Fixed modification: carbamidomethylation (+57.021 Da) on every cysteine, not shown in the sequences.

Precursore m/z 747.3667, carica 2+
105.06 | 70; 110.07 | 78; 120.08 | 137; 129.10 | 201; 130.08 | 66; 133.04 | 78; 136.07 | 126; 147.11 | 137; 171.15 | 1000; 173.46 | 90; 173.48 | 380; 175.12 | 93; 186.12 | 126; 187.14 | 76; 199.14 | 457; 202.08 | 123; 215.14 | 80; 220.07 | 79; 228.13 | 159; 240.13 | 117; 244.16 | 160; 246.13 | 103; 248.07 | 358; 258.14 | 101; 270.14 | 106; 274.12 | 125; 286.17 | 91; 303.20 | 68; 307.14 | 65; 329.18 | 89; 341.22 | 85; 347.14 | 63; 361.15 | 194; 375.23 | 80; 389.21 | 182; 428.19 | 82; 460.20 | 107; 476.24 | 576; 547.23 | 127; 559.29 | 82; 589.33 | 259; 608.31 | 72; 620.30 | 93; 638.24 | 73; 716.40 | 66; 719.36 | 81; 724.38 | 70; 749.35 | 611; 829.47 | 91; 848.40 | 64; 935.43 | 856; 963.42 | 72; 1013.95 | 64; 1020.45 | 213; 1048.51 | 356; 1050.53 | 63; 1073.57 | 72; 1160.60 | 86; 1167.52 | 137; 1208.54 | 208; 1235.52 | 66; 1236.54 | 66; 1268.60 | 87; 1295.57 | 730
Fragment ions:
  147.11 y1 +K
  389.21 y3 +NQ
  476.24 y4 +S
  589.33 y5 +I
  749.35 y6 +C
  935.43 y7 +W
  1048.51 y8 +L
  1208.54 y9 +C
  1295.57 y10 +S
  199.14 b2 +VV
  286.17 b3 +S
  559.29 b5 +CL
  129.10 y1-H2O
  130.08 y1-NH3
  258.14 y2-NH3
  428.19 b4-H2O
  171.15 a2
  202.08 int(SN)
  220.07 int(SC-CO)
  246.13 int(CL-CO)
  248.07 int(SC)
  274.12 int(CL)
  347.14 int(VSC)
  361.15 int(SCL)
  547.23 int(SCLW)
  133.04 immonium C(cam)
ID: VVSCLWCISNQK (prob. 0.99)
PTMs: only the fixed ones; Chemical formula: C64H104N18O19S2; Calculated monoisotopic mass: 1492.7167 Da; Error: +1.5 ppm; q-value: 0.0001; Protein: Unconventional myosin-X-like protein (ROHU_019565, A0A498N4U9)

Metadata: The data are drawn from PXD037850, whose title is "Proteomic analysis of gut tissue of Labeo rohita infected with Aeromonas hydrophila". The sample comes from Labeo rohita. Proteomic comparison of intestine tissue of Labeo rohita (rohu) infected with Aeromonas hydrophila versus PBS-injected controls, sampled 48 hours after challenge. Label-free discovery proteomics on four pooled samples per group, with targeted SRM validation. Sample details: material: intestine tissue; treatment: vehicle (PBS injection); time: 48 hours post infection. The protein sample was treated with trypsin for digestion. Spectra were recorded on Orbitrap Fusion using HCD fragmentation.